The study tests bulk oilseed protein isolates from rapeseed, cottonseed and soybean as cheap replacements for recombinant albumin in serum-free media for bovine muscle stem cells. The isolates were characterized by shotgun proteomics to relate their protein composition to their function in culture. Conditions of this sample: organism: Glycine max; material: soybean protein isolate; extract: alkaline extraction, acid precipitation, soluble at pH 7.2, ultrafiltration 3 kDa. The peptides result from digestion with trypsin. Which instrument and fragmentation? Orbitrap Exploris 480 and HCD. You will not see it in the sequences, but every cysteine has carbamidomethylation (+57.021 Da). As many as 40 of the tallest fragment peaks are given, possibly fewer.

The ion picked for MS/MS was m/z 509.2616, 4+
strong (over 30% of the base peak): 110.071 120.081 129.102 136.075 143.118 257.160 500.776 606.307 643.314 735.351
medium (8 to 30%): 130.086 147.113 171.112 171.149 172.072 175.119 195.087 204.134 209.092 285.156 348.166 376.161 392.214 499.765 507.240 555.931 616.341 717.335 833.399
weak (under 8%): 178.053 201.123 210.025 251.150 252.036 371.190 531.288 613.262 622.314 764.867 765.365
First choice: AVVVHADSDDLGKGGHELSK - 0.60 / none of these - 0.40
Observed mass: 2033.017 Da
Fragment ions: {"y(1) +K": 147.113, "y(15)++": 764.867, "y(16)++ +H": 833.399, "y(16)+++": 555.931, "b(2) +AV": 171.112, "y(1)-H2O": 129.102, "y(1)-NH3": 130.086, "a(2)": 143.118, "H immonium": 110.071, "y(15)++ 13C": 765.365}
Another precursor seems to contribute: GGGIEVDSTGK (2+), giving b(3) 172.072, y(2) 204.134, b(4) 285.156, y(4) 392.214, y(5) 507.240, y(6) 606.307, y(7) 735.351